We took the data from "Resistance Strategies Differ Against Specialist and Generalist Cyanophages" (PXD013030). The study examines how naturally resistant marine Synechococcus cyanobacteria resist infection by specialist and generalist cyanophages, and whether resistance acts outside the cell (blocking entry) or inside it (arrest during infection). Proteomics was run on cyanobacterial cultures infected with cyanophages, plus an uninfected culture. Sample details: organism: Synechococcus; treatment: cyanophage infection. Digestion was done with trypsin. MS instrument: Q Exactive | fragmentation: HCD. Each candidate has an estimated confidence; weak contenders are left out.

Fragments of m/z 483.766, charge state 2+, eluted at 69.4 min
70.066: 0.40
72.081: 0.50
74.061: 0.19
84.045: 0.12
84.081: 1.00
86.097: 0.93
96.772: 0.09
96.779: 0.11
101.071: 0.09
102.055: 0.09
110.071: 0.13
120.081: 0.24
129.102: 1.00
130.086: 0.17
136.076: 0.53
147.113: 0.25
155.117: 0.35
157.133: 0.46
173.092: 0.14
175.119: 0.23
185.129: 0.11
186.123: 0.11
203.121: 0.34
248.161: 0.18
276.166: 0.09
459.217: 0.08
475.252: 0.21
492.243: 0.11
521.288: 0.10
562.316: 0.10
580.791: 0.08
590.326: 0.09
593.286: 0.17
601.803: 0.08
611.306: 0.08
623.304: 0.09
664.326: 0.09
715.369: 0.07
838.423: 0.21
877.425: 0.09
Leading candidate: KGSADFLTK - confident
Modified residues: none
Elemental formula: C43H71N11O14
Share of listed intensity explained: 48%
Cleavages seen: 5 of 8
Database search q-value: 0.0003
Observed mass: 965.517 Da
Marked peaks: 74.06 (imm T), 84.08 (imm K-17), 86.10 (imm L/I), 120.08 (imm F), 129.10 (y1-18), 130.09 (y1-17), 147.11 (y1), 186.12 (b2), 248.16 (y2), 459.22 (b5), 475.25 (p-17(2+)), 838.42 (y8)